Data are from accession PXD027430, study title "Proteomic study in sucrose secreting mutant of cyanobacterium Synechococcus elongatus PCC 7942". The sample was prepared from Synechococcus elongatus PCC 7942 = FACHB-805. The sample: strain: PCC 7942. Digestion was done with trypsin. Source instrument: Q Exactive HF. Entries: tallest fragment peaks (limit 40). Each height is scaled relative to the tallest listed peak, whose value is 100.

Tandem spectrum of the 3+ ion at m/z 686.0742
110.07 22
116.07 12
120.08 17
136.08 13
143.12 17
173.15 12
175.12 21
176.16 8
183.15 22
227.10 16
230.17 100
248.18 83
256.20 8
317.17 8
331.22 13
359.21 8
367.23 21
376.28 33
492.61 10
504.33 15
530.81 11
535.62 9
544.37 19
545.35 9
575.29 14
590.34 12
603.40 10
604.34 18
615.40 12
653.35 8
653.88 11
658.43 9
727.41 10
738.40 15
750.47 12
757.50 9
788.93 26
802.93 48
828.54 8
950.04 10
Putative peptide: [+229.1629]-ETDK[+229.1629]GAFVFVQK[+229.1629] (confidence 0.99)
Modifications: a TMT 6/10/11-plex tag on the N-terminus, a TMT 6/10/11-plex tag on K4 and a TMT 6/10/11-plex tag on K12; Calculated mass: 2055.1973 Da; Mass error: +1.7 ppm; Cleavages seen: 8 of 11; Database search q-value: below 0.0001; Observed mass: 2055.201 Da; Residues whose order the peaks leave open: T2-D3, K4-A6
Identified fragments: 230.17: intact tag; 376.28: y1; 367.23: y4-NH3^2; 604.34: b7^2; 120.08: imm(F); 504.33: y2; 575.29: b3; 331.22: a1; 750.47: y4; 530.81: b6^2; 653.88: b8^2; 727.41: b9^2; 603.40: y3; 359.21: b1